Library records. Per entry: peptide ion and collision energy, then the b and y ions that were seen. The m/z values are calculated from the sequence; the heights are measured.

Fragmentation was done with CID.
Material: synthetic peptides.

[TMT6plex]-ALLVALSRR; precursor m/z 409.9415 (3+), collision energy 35
175.119 (210) "y1"
209.630 (10) "y3(2+)"
266.172 (70) "y4(2+)"
301.207 (160) "b1"
331.220 (20) "y2"
351.224 (50) "y6(2+)"
414.291 (130) "b2"
418.252 (120) "y3"
464.309 (50) "y8(2+)"
527.375 (999) "b3"
531.336 (90) "y4"
602.373 (90) "y5"
626.444 (250) "b4"
697.481 (170) "b5"
701.442 (10) "y6"
810.565 (20) "b6"
897.597 (10) "b7"

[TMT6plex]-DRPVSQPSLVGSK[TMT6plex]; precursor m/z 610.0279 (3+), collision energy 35
251.153 (20) "b2(2+)"
345.197 (60) "b1"
349.213 (10) "b4(2+)"
376.276 (260) "y1"
392.729 (50) "b5(2+)"
456.759 (160) "b6(2+)"
458.787 (80) "y7(2+)"
463.308 (230) "y2"
501.298 (70) "b2"
505.285 (150) "b7(2+)"
520.329 (999) "y3"
522.816 (20) "y8(2+)"
548.801 (589) "b8(2+)"
566.332 (80) "y9(2+)"
598.351 (150) "b3"
605.343 (20) "b9(2+)"
615.866 (10) "y10(2+)"
619.398 (460) "y4"
654.877 (649) "b10(2+)"
664.393 (50) "y11(2+)"
683.388 (200) "b11(2+)"
697.419 (60) "b4"
726.904 (120) "b12(2+)"
732.482 (200) "y5"
742.443 (210) "y12(2+)"
784.451 (30) "b5"
819.514 (100) "y6"
912.510 (140) "b6"
916.567 (170) "y7"
1009.563 (20) "b7"
1044.625 (20) "y8"
1096.595 (50) "b8"
1209.679 (60) "b9"
1308.747 (10) "b10"

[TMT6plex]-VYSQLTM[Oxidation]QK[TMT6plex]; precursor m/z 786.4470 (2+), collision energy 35
329.239 (839) "b1"
376.276 (509) "y1"
492.302 (649) "b2"
504.334 (400) "y2"
540.800 (20) "y7(2+)"
579.334 (370) "b3"
622.331 (20) "y8(2+)"
651.370 (230) "y3"
707.393 (669) "b4"
752.417 (559) "y4"
820.477 (859) "b5"
865.501 (350) "y5"
921.524 (430) "b6"
993.560 (210) "y6"
1068.560 (210) "b7"
1080.592 (490) "y7"
1196.618 (310) "b8"
1243.655 (999) "y8"

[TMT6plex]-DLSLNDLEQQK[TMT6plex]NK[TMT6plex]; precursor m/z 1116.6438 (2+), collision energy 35
345.197 (100) "b1"
376.276 (50) "y1"
458.281 (80) "b2"
490.319 (70) "y2"
545.313 (140) "b3"
616.872 (20) "y6(2+)"
658.397 (80) "b4"
673.414 (290) "y7(2+)"
730.927 (40) "y8(2+)"
772.440 (130) "b5"
787.949 (70) "y9(2+)"
844.491 (60) "y10(2+)"
847.577 (190) "y3"
871.988 (50) "b11(2+)"
887.467 (869) "b6"
888.007 (290) "y11(2+)"
929.010 (130) "b12(2+)"
944.549 (999) "y12(2+)"
975.635 (150) "y4"
1000.551 (130) "b7"
1103.694 (130) "y5"
1129.594 (130) "b8"
1232.736 (160) "y6"
1257.652 (110) "b9"
1345.820 (609) "y7"
1385.711 (70) "b10"
1460.847 (110) "y8"
1574.890 (110) "y9"
1687.974 (50) "y10"
1742.969 (50) "b11"
1775.006 (70) "y11"
1857.012 (50) "b12"
1888.090 (60) "y12"

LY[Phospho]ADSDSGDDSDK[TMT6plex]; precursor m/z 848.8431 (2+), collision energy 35
357.121 (180) "b2"
376.276 (250) "y1"
428.158 (90) "b3"
491.303 (60) "y2"
534.238 (20) "y8(2+)"
543.185 (150) "b4"
577.754 (50) "y9(2+)"
578.335 (140) "y3"
630.217 (90) "b5"
635.268 (30) "y10(2+)"
670.786 (90) "y11(2+)"
693.362 (170) "y4"
745.244 (180) "b6"
792.301 (300) "y12(2+)"
808.389 (480) "y5"
832.276 (999) "b7"
865.410 (120) "y6"
889.298 (20) "b8"
952.442 (310) "y7"
1004.324 (130) "b9"
1067.469 (80) "y8"
1119.351 (60) "b10"
1154.501 (130) "y9"
1206.383 (70) "b11"
1269.528 (70) "y10"
1321.410 (140) "b12"
1340.565 (130) "y11"

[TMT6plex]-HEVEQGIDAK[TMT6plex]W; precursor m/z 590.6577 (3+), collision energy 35
426.724 (233) "b5(2+)"
455.235 (766) "b6(2+)"
511.777 (666) "b7(2+)"
562.355 (233) "y2"
569.291 (999) "b8(2+)"
595.340 (33) "b3"
604.809 (200) "b9(2+)"
633.392 (166) "y3"
724.383 (100) "b4"
748.419 (466) "y4"
783.438 (100) "b10(2+)"
852.441 (33) "b5"
909.463 (67) "b6"
918.525 (67) "y6"

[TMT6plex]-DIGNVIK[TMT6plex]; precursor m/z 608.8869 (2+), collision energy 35
345.197 (999) "b1"
376.276 (909) "y1"
458.281 (490) "b2"
489.360 (699) "y2"
515.303 (200) "b3"
588.428 (220) "y3"
629.346 (360) "b4"
702.471 (180) "y4"
728.414 (679) "b5"
759.493 (789) "y5"
841.498 (609) "b6"
872.577 (659) "y6"

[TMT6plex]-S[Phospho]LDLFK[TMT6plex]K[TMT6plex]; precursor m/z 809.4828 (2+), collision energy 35
376.276 (250) "y1"
397.169 (120) "b1"
497.347 (390) "y4(2+)"
554.860 (20) "y5(2+)"
611.402 (210) "y6(2+)"
621.849 (100) "b6(2+)"
625.280 (410) "b3"
733.534 (160) "y2"
738.364 (190) "b4"
880.602 (180) "y3"
885.432 (60) "b5"
993.686 (999) "y4"
1108.713 (120) "y5"
1221.797 (220) "y6"
1242.690 (130) "b6"

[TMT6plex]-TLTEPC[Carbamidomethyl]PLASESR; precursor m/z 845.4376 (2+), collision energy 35
262.151 (96) "y2"
331.218 (132) "b1"
331.677 (12) "y6(2+)"
391.194 (36) "y3"
444.302 (180) "b2"
460.219 (48) "y8(2+)"
478.226 (60) "y4"
545.350 (241) "b3"
549.263 (48) "y5"
662.347 (36) "y6"
674.392 (650) "b4"
759.400 (144) "y7"
771.445 (48) "b5"
919.430 (12) "y8"
931.476 (180) "b6"
1016.483 (999) "y9"
1141.612 (132) "b8"
1145.526 (132) "y10"
1212.650 (120) "b9"
1246.573 (253) "y11"
1299.682 (36) "b10"
1359.657 (108) "y12"
1428.724 (156) "b11"
1515.756 (96) "b12"

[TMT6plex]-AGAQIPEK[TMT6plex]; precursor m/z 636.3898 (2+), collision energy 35
301.207 (70) "b1"
358.229 (90) "b2"
376.276 (300) "y1"
429.266 (120) "b3"
505.318 (50) "y2"
557.324 (559) "b4"
602.371 (999) "y3"
670.409 (509) "b5"
715.455 (150) "y4"
767.461 (20) "b6"
843.514 (100) "y5"
896.504 (120) "b7"
914.551 (60) "y6"
971.572 (100) "y7"

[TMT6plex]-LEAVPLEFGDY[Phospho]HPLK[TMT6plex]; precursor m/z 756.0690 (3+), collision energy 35
293.710 (20) "y3(2+)"
343.254 (40) "b1"
362.239 (30) "y4(2+)"
376.276 (240) "y1"
472.297 (90) "b2"
483.754 (190) "y5(2+)"
489.360 (90) "y2"
541.268 (50) "y6(2+)"
543.334 (160) "b3"
569.778 (120) "y7(2+)"
586.413 (999) "y3"
642.402 (589) "b4"
643.313 (619) "y8(2+)"
707.834 (50) "y9(2+)"
723.471 (450) "y4"
739.455 (50) "b5"
764.376 (50) "y10(2+)"
812.902 (330) "y11(2+)"
840.897 (300) "b12(2+)"
852.539 (80) "b6"
862.437 (40) "y12(2+)"
889.424 (30) "b13(2+)"
897.955 (50) "y13(2+)"
945.966 (80) "b14(2+)"
966.501 (30) "y5"
981.582 (240) "b7"
1081.528 (10) "y6"
1128.650 (100) "b8"
1138.550 (50) "y7"
1185.672 (30) "b9"
1285.618 (20) "y8"
1300.699 (130) "b10"
1543.728 (80) "b11"